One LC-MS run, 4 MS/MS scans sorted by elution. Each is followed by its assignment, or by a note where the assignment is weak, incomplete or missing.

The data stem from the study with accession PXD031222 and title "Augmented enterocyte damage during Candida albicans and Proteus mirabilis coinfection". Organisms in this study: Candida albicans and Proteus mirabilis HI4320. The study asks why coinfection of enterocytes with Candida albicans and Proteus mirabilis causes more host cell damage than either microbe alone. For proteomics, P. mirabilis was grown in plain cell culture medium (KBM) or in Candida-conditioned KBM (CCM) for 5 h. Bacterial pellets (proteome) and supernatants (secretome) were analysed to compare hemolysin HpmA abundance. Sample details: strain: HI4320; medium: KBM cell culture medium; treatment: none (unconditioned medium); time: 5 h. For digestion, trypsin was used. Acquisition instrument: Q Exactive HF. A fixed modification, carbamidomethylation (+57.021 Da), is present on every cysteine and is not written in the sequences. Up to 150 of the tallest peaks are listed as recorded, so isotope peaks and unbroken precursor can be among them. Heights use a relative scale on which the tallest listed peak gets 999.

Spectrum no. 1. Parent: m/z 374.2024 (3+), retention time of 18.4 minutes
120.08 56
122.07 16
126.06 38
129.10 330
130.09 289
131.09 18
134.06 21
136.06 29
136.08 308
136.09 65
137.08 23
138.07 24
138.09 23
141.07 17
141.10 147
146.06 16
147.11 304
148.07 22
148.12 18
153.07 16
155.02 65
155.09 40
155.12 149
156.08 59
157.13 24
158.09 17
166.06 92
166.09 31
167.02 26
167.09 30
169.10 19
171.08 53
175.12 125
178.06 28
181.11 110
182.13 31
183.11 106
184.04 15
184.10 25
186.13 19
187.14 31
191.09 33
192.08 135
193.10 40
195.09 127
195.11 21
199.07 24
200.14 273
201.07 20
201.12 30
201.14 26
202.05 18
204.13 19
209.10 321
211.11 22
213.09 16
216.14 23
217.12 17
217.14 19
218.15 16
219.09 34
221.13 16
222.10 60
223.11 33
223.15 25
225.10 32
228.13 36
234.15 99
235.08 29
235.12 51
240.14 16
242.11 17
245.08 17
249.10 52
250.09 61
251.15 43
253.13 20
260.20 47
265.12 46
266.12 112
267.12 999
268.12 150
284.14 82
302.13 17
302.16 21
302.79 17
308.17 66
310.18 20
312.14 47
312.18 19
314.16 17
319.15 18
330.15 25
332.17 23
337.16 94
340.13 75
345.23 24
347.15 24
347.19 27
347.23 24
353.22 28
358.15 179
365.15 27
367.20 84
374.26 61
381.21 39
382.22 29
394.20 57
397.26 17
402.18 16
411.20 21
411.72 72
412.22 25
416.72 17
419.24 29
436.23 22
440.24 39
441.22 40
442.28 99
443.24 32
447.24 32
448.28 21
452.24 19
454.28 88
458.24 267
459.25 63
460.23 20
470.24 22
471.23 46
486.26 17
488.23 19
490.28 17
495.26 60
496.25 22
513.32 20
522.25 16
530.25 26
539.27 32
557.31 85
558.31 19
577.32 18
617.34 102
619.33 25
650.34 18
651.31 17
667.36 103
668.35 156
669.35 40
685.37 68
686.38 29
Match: unassigned

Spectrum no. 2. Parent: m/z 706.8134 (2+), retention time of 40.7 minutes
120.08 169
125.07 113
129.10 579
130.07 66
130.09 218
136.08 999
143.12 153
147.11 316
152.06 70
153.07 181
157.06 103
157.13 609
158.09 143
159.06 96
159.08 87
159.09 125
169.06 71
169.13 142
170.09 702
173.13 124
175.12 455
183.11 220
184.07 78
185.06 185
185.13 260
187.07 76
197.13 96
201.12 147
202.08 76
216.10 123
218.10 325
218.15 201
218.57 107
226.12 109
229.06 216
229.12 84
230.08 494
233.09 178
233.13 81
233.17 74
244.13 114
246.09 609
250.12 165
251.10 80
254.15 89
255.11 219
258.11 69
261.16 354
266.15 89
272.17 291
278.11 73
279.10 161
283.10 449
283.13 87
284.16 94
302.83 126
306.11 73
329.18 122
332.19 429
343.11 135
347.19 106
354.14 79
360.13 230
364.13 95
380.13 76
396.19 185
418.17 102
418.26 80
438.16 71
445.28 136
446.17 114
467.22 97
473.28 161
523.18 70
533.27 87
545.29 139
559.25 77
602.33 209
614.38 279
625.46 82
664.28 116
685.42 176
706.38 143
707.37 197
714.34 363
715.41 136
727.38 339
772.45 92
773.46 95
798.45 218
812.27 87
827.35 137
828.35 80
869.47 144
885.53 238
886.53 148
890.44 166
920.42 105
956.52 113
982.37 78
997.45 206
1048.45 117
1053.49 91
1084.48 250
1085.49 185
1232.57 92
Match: not identified

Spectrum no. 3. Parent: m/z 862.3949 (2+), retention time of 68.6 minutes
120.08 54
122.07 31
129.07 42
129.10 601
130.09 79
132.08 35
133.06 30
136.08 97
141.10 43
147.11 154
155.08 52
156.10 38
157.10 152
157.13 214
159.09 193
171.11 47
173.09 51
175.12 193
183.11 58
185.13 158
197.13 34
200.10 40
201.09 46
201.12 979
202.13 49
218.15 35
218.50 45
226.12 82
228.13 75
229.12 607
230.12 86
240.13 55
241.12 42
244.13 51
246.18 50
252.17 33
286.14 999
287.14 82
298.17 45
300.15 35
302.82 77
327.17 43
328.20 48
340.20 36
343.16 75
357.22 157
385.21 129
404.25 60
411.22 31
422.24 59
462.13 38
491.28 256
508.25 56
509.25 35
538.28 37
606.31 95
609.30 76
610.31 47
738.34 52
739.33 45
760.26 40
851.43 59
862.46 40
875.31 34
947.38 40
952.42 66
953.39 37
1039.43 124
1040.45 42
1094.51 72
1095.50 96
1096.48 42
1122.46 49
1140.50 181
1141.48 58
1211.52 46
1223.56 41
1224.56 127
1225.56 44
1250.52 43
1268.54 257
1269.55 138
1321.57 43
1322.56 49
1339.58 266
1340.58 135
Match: no confident match
A peptide near this m/z would explain some peaks: ALADKENELETAFDR, 2+, precursor 861.42. Ions: y1 175.12, b2 185.13, y4 508.25, y5 609.30, y6 738.34, y9 1094.51, y10 1223.56

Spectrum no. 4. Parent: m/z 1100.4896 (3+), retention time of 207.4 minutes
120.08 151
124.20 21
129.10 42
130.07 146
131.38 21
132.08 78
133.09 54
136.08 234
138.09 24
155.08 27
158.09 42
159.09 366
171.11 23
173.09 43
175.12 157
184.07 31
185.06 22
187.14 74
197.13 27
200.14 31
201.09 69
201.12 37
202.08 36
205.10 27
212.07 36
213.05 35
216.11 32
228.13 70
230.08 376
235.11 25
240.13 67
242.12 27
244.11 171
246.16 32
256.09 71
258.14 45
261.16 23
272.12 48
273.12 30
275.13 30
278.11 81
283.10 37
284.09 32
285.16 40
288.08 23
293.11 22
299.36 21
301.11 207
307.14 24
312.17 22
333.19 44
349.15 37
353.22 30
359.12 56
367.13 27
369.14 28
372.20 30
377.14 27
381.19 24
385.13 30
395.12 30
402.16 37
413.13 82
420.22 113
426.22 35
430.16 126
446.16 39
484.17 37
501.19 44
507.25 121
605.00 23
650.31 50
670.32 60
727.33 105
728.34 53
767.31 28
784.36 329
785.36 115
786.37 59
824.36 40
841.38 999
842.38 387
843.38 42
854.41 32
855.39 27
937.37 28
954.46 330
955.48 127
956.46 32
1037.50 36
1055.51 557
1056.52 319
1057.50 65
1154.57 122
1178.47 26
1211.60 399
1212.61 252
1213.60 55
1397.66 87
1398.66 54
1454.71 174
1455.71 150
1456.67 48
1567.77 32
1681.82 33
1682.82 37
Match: not identified